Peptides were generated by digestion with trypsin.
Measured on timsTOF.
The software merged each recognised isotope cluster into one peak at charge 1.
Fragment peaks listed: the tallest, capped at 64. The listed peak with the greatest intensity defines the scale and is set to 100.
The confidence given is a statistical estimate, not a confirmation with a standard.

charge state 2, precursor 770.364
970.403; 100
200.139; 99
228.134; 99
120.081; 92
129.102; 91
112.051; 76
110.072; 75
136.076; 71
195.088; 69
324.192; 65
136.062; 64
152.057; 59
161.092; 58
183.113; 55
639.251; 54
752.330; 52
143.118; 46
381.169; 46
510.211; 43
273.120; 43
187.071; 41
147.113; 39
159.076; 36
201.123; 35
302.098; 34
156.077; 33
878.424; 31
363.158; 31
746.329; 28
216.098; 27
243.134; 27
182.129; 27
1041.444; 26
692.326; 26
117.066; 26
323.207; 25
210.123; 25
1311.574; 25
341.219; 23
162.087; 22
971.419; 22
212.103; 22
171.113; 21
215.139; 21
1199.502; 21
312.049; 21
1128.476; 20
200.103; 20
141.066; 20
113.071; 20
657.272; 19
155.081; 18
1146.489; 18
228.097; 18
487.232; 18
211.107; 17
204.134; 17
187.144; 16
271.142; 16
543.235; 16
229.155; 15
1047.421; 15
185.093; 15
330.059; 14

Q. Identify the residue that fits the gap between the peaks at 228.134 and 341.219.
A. It works out to 113.085, which fits leucine or isoleucine (L/I) (residue mass 113.084).

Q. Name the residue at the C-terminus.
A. Histidine, i.e. H.

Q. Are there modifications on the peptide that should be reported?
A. Affirmative: carbamidomethylation on C13.

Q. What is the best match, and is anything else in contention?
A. QVLASAPTDNNLC(cam)H 99%

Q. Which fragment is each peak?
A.
mz,ion
156.077,y1
543.235,y4
657.272,y5
970.403,y8
1041.444,y9
1128.476,y10
1199.502,y11
228.134,b2
341.219,b3
210.123,b2-H2O
211.107,b2-NH3
323.207,b3-H2O
324.192,b3-NH3
200.139,a2
110.072,H immonium